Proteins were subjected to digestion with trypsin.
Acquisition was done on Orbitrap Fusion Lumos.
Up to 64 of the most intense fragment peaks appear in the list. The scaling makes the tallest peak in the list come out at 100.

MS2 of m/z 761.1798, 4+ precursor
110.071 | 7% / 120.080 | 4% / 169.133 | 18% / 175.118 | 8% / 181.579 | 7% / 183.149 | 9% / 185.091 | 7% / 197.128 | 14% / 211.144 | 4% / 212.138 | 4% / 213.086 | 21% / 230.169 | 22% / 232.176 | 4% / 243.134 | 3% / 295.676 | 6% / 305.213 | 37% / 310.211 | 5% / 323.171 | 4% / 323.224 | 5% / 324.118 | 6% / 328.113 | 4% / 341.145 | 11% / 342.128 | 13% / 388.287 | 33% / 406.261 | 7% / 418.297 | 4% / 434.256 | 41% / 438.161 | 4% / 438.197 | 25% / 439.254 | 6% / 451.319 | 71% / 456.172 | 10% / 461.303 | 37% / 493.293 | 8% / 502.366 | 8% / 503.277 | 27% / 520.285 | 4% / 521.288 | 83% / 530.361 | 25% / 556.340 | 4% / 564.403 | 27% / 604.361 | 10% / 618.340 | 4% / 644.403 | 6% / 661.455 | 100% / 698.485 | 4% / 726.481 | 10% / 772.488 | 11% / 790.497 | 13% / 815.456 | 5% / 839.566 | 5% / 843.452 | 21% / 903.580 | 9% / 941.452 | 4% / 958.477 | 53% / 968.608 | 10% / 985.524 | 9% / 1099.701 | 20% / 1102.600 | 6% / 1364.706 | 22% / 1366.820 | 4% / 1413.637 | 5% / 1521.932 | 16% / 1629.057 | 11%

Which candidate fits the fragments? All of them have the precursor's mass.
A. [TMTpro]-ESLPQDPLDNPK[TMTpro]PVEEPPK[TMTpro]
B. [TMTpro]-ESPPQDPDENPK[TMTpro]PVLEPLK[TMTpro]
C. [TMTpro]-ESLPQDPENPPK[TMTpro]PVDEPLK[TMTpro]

B

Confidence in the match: 99%
Peak assignments:
661.455 → y3
521.288 → b2
451.319 → y1
958.477 → b6
434.256 → b1
305.213 → tag ion
503.277 → b2-H2O
564.403 → y2
530.361 → PK[TMTpro] internal
438.197 → PPQD internal
213.086 → DP internal
843.452 → b5
1099.701 → y7
169.133 → PV-CO internal
197.128 → PV internal
790.497 → y4
342.128 → PDE internal
1629.057 → y9
772.488 → y4-H2O
341.145 → PQD internal
968.608 → PK[TMTpro]PVLE internal
456.172 → QDPD internal
726.481 → PK[TMTpro]PV internal
985.524 → PDENPK[TMTpro] internal
183.149 → PL-CO internal
903.580 → y5
493.293 → a2
502.366 → PK[TMTpro]-CO internal
185.091 → SP internal
406.261 → a1
324.118 → PDE-H2O internal
644.403 → NPK[TMTpro] internal
439.254 → PVLE internal
1413.637 → b10
839.566 → PK[TMTpro]PVL internal
815.456 → a5
310.211 → PVL internal
618.340 → b3
328.113 → DPD internal
323.171 → PPQ internal
211.144 → PL internal
941.452 → b6-NH3
243.134 → LE internal